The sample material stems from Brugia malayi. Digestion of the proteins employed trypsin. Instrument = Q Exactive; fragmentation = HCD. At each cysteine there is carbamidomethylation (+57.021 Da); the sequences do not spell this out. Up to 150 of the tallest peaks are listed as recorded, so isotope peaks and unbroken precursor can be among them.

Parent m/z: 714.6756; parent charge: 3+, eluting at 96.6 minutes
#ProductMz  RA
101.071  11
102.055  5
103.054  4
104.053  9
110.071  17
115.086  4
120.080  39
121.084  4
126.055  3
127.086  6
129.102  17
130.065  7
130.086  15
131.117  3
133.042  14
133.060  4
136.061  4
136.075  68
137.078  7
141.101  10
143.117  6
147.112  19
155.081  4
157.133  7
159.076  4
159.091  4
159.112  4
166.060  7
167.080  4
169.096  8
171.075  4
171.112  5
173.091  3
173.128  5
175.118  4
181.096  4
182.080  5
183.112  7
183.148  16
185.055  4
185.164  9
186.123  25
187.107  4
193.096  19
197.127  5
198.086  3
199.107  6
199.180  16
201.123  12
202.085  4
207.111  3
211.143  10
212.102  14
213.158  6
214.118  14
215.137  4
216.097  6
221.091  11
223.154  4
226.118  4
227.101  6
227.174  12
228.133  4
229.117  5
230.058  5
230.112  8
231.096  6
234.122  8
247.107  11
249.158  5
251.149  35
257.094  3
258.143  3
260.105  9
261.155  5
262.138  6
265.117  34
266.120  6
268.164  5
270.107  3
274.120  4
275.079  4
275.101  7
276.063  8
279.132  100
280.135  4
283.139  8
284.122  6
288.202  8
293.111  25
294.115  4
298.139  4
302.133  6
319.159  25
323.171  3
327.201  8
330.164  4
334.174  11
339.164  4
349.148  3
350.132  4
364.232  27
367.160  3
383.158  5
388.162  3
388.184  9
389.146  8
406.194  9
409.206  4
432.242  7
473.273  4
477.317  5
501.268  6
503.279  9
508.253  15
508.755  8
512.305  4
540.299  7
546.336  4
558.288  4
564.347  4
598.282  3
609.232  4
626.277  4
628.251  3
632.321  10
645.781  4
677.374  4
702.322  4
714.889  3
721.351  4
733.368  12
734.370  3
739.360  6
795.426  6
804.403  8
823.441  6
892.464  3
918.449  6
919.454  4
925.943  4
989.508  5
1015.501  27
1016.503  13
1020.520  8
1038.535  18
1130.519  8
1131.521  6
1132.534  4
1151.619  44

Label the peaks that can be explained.
mz,ion
102.055,a1
129.102,y1-18
130.086,y1-17
133.042,immonium C(cam)
136.075,immonium Y
137.078,immonium Y iso1
147.112,y1
262.138,y2
265.117,a2
266.120,a2 iso1
275.101,b2-18
283.139,PNA internal
293.111,b2
294.115,b2 iso1
302.133,y3-17
319.159,y3
334.174,IGY internal
388.184,b3-18
389.146,LCD internal
406.194,b3
432.242,y4
501.268,b4-18
503.279,y5
508.253,y10^2+
508.755,y10^2+ iso1
558.288,b5-18
632.321,y6
645.781,y12^2+
702.322,y13^2+
721.351,b6-18
733.368,y7
734.370,y7 iso1
739.360,b6
804.403,y8
918.449,y9
919.454,y9 iso1
1015.501,y10
1016.503,y10 iso1
1130.519,y11
1131.521,y11 iso1

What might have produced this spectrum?
EYLIGYLCDPNATEAIGDK
Estimated confidence: 0.99